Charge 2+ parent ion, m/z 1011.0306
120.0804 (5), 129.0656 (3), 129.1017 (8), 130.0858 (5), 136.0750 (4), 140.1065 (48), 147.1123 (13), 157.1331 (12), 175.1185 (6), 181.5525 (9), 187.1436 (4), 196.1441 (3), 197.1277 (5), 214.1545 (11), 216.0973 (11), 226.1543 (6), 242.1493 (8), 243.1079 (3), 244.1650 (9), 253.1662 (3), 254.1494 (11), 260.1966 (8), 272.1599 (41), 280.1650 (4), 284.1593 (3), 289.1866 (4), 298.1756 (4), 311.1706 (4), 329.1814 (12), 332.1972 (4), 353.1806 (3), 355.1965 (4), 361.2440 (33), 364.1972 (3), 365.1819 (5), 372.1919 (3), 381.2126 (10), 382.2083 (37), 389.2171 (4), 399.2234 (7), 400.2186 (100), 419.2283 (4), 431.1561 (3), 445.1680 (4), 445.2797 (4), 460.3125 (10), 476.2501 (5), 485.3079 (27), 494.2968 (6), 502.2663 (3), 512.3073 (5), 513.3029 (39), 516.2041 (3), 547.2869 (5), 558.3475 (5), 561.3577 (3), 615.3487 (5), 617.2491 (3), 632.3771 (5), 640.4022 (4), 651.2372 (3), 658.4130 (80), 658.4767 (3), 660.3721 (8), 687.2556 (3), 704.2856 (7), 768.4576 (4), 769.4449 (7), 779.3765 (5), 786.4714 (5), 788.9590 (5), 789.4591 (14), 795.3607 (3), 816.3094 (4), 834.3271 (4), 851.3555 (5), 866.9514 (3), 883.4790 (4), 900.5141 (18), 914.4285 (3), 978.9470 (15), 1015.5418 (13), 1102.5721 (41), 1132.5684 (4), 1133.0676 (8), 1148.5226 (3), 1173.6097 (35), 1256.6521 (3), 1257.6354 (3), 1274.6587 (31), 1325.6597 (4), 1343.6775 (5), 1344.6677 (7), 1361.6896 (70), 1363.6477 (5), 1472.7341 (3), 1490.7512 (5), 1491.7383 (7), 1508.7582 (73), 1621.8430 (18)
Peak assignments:
147.1123: y1
260.1966: y2
361.2440: y3
460.3125: y4
561.3577: y5
658.4130: y6
786.4714: y7
900.5141: y8
1015.5418: y9
1102.5721: y10
1173.6097: y11
1274.6587: y12
1361.6896: y13
1508.7582: y14
1621.8430: y15
272.1599: b2
400.2186: b3
513.3029: b4
660.3721: b5
1363.6477: b12
129.1017: y1-H2O
130.0858: y1-NH3
640.4022: y6-H2O
768.4576: y7-H2O
769.4449: y7-NH3
1256.6521: y12-H2O
1257.6354: y12-NH3
1343.6775: y13-H2O
1344.6677: y13-NH3
1490.7512: y14-H2O
1491.7383: y14-NH3
254.1494: b2-H2O
382.2083: b3-H2O
157.1331: a1
244.1650: a2
485.3079: a4
632.3771: a5
214.1545: int QI-CO
216.0973: int SQ
242.1493: int QI
243.1079: int NQ
280.1650: int PTV-H2O
298.1756: int PTV
311.1706: int SQI-H2O
329.1814: int SQI
389.2171: int QIF
399.2234: int PTVT
445.1680: int SDNQ
476.2501: int SQIF
512.3073: int PTVTI
120.0804: imm. F
Match: K[Propionyl]SQIFSTASDNQPTVTIK (90%)
PTMs: propionylation on K1
Elemental formula: C88H145N23O31
Intensity explained: 77%
Bonds covered: 16 of 17
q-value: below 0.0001
Source protein: Endoplasmic reticulum chaperone BiP (HSPA5, P11021)
Position in protein: 447-464
Protein's organism: Homo sapiens
Observed mass: 2020.047 Da
Order not fixed by the main ion series: K1-S2

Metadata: The study covers Escherichia coli and Homo sapiens. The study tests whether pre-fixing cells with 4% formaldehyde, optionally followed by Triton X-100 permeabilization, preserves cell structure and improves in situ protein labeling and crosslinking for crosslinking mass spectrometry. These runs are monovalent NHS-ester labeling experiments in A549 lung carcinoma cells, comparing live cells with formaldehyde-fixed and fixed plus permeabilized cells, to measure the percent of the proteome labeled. Experimental condition: strain: A549; material: cells; treatment: 4% formaldehyde fixation; dose: 1 mM labeling reagent; time: 30 min labeling; medium: Ham's F-12K with 10% FBS. Protein cleavage by trypsin. Peptides were fragmented with HCD and the spectra were recorded on Orbitrap Eclipse.